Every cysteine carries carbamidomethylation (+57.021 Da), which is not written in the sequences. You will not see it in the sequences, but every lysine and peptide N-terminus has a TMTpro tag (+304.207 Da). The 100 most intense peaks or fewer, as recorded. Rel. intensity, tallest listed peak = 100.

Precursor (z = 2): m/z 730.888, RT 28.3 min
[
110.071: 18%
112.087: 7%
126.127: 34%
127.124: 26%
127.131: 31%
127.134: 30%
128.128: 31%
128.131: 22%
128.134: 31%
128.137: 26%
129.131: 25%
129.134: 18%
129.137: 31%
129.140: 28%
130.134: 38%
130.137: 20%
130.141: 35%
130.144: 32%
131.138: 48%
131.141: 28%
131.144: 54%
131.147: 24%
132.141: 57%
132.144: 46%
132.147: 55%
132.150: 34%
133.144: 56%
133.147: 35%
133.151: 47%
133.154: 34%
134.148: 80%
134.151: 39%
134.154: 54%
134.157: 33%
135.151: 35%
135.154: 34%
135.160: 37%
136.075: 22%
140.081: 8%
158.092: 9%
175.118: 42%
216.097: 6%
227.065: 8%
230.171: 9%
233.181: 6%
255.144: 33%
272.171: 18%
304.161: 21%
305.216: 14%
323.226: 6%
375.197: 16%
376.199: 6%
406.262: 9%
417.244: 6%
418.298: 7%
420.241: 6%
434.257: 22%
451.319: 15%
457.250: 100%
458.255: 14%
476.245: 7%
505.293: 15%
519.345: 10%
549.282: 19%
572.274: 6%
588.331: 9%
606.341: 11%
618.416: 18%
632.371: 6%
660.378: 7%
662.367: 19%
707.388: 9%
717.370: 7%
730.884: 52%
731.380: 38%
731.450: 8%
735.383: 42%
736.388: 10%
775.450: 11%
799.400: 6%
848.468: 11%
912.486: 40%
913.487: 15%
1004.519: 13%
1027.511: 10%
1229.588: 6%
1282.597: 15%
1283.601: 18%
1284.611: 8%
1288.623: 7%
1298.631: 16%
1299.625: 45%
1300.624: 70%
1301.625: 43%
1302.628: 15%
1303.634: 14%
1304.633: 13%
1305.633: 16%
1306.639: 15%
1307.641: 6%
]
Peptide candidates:
1. EDLLNN(deam)GQPR [99%]
PTMs: deamidation on N6
Chemical formula: C55[13C]7H102N16[15N]2O22
Cleavages seen: 8 of 9
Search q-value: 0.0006
Protein: Palladin (PALLD, Q8WX93)
Protein's organism: Homo sapiens
Measured neutral mass: 1459.761 Da
Labelled peaks: 175.118 -> y1 | 272.171 -> y2 | 457.250 -> y4 | 572.274 -> y5 | 799.400 -> y7 | 912.486 -> y8 | 1027.511 -> y9 | 434.257 -> b1 | 549.282 -> b2 | 662.367 -> b3 | 775.450 -> b4 | 1004.519 -> b6 | 158.092 -> y1-NH3 | 255.144 -> y2-NH3 | 406.262 -> a1 | 730.884 -> parent 2+ | 112.087 -> imm R-NH3 | 305.216 -> whole tag | 126.127 -> reporter ion | 127.124 -> reporter ion | 127.131 -> reporter ion | 127.134 -> reporter ion | 128.128 -> reporter ion | 128.131 -> reporter ion | 128.134 -> reporter ion | 128.137 -> reporter ion | 129.131 -> reporter ion | 129.134 -> reporter ion | 129.137 -> reporter ion | 129.140 -> reporter ion | 130.134 -> reporter ion | 130.137 -> reporter ion | 130.141 -> reporter ion | 130.144 -> reporter ion | 131.138 -> reporter ion | 131.141 -> reporter ion | 131.144 -> reporter ion | 131.147 -> reporter ion | 132.141 -> reporter ion | 132.144 -> reporter ion | 132.147 -> reporter ion | 132.150 -> reporter ion | 133.144 -> reporter ion | 133.147 -> reporter ion | 133.151 -> reporter ion | 133.154 -> reporter ion | 134.148 -> reporter ion | 134.151 -> reporter ion | 134.154 -> reporter ion | 134.157 -> reporter ion | 135.151 -> reporter ion | 135.154 -> reporter ion | 135.160 -> reporter ion | 458.255 -> y4 13C | 731.380 -> parent 2+ 13C | 913.487 -> y8 13C

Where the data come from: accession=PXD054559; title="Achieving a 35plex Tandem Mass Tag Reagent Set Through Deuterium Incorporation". Sample origin: Homo sapiens. For digestion, trypsin was used. The fragmentation method was HCD.